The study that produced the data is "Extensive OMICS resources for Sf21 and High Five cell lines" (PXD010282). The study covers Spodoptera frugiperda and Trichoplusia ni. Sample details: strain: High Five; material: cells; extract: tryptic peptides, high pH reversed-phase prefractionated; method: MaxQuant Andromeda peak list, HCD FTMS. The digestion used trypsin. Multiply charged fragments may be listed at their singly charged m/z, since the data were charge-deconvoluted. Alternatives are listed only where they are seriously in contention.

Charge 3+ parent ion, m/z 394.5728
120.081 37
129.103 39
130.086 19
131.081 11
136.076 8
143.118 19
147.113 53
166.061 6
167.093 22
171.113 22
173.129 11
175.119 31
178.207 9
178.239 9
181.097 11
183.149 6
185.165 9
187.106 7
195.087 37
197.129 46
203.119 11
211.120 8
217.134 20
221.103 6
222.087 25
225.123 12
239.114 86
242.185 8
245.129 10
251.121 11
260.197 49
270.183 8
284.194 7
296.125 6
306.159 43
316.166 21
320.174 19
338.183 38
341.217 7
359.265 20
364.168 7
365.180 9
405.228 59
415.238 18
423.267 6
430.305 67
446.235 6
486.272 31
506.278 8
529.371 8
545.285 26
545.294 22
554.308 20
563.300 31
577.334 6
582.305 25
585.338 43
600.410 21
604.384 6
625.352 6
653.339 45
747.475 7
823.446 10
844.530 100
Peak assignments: 147.113 y1, 260.197 y2, 359.265 y3, 430.305 y4, 529.371 y5, 600.410 y6, 747.475 y7, 844.530 y8, 338.183 b3, 582.305 b5, 653.339 b6, 823.446 b8, 129.103 y1-H2O, 130.086 y1-NH3, 242.185 y2-H2O, 320.174 b3-H2O, 173.129 a2, 554.308 a5, 270.183 internal VAV, 316.166 internal PFA, 341.217 internal AVAV, 486.272 internal PFAVA, 585.338 internal PFAVAV, 120.081 Imm-F
Peptide call: VTHPFAVAVLK
Conf.: 50%
Lower-ranked matches: VTHPFAVAVIK 50%
I/L variants: identical fragment masses.
Measured neutral mass: 1180.697 Da